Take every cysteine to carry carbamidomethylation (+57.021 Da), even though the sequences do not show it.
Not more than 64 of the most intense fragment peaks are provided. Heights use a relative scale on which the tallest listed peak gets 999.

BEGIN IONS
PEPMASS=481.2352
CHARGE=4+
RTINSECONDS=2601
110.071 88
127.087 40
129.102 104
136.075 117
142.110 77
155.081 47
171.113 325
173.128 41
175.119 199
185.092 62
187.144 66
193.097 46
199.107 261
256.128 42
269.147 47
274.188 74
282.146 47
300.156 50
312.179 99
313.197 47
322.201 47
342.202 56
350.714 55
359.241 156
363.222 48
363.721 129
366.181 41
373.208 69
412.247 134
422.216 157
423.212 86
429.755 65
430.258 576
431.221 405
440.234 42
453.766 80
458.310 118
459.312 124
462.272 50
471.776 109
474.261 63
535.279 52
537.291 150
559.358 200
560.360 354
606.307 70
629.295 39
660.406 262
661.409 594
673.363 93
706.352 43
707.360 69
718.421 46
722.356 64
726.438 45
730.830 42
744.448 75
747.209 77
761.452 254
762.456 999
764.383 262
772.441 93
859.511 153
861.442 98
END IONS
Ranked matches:
1) KGYLELDEHDGQPQHR - fairly confident
Monoisotopic mass: 1920.9078 Da | Error: +2.0 ppm | Share of listed intensity explained: 12% | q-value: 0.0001 | Protein: Probable redox regulatory protein Rv0495c (Rv0495c, P9WKU5) | Residues: 138-153
Peaks accounted for: [(110.07, "H immonium"), (136.08, "Y immonium"), (175.12, "y1+"), (269.15, "y4++"), (312.18, "y2+"), (423.21, "y3-NH3+"), (440.23, "y3+"), (462.27, "b4+"), (537.29, "y4+"), (629.30, "b11++"), (722.36, "y6+"), (730.83, "y12++")]
Probably mixed in: TPTTTVAIR, charge 2, m/z 480.28; its peaks: b2+ 199.11, b3+ 300.16, y3+ 359.24, y4+ 458.31, y5+ 559.36, y6+ 660.41, y7+ 761.45

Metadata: Species sampled: Mycobacterium tuberculosis H37Rv. Proteolytic enzyme: trypsin. Instrument of acquisition: Orbitrap Eclipse.